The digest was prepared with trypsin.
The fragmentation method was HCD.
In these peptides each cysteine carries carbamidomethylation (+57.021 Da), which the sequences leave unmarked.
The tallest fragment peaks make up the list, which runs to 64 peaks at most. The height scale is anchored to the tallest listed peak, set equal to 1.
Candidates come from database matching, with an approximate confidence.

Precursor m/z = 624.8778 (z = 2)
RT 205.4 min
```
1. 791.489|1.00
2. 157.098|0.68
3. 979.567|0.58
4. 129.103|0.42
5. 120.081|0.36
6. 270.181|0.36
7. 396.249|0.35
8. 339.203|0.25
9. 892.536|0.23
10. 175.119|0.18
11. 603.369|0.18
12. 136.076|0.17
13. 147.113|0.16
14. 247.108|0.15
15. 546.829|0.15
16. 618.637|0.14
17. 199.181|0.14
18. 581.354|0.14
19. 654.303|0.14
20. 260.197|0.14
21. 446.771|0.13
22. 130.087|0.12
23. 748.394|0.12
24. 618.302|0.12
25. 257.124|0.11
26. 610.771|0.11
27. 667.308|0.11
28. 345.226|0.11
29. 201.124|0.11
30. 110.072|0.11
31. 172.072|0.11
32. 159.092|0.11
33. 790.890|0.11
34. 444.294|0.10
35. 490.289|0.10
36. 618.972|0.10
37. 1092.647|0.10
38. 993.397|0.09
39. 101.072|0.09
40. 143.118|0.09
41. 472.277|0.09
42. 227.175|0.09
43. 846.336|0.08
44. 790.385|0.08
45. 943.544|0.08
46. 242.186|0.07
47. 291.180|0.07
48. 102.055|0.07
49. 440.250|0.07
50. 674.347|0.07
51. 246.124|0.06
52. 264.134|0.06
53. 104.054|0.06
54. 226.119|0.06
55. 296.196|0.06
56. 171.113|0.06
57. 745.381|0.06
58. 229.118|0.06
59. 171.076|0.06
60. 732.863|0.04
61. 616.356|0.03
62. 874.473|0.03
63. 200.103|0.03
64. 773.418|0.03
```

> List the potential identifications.
(+43.01)-LLSTPLHVAVR
P(correct): 0.99
Not ruled out: none

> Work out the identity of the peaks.
mz,ion
791.49,y7+
157.10,b1+
979.57,y9+
129.10,a1+
270.18,b2+
396.25,y7++
339.20,b3-H2O+
892.54,y8+
175.12,y1+
546.83,y10++
581.35,y5+
446.77,y8++
345.23,y3+
201.12,int LS
110.07,imm(H)
444.29,y4+
490.29,y9++
1092.65,y10+
143.12,int VA-CO
242.19,a2+
291.18,y5++
440.25,b4-H2O+
171.11,int VA
616.36,prec-NH3++

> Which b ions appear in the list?
b1 and b2.

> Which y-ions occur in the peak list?
y1, y3, y4, y5, y7, y8, y9 and y10.